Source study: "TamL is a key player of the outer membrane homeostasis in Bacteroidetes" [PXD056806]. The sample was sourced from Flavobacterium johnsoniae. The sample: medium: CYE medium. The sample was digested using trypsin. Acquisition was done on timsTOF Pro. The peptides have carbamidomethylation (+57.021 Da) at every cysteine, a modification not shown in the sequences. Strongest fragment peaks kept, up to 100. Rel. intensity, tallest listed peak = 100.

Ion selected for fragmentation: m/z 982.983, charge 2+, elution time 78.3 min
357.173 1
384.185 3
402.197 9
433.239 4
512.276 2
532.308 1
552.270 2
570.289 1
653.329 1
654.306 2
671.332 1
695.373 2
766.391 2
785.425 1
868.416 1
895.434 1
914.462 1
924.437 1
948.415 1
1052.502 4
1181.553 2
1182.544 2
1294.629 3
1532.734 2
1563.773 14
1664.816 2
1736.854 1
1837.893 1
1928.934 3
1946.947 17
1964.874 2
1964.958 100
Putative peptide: QTATPATLEAGNDYVAQSK [99%]
PTMs: none; Molecular formula: C83H133N23O32; Intensity explained: 83%; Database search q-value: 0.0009; Neutral mass: 1963.951 Da; Order not fixed by the main ion series: Q1-T2, P5-A6, A10-G11, N12-D13, A16-K19
Peak annotations: 384.19 -> b4-H2O, 402.20 -> b4, 433.24 -> y4, 512.28 -> int(PATLE), 532.31 -> y5, 552.27 -> b6-H2O, 570.29 -> b6, 653.33 -> b7-H2O, 654.31 -> b7-NH3, 671.33 -> b7, 695.37 -> y6, 868.42 -> y17^2, 895.43 -> b9-H2O, 924.44 -> y8, 1052.50 -> y10, 1181.55 -> y11, 1294.63 -> y12, 1532.73 -> b15, 1563.77 -> y15, 1664.82 -> y16, 1964.96 -> parent